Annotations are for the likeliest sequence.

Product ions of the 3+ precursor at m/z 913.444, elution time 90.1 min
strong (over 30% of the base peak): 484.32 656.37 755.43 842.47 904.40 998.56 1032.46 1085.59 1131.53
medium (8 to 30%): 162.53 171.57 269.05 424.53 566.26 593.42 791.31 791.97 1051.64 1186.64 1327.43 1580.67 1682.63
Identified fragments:
484.32: y4
656.37: y6
755.43: y7
842.47: y8
998.56: y10
1085.59: y11
1186.64: y12
791.31: b7
904.40: b8
1032.46: b9
1131.53: b10
First choice: [Carbamidomethyl]-LEGDM[Oxidation]ATIQVYEETSGVSVGDPVLR (0.20) / LEGD[Carbamidomethyl]M[Oxidation]ATIQVYEETSGVSVGDPVLR (0.05) / LE[Carbamidomethyl]GDM[Oxidation]ATIQVYEETSGVSVGDPVLR (0.05)
Positional isomers that this scan does not fully resolve.
Precursor neutral mass: 2737.310 Da

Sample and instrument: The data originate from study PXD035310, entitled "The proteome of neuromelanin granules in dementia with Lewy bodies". Source species: Homo sapiens. Protease for the digest: trypsin. These are HCD spectra acquired on Orbitrap Fusion Lumos.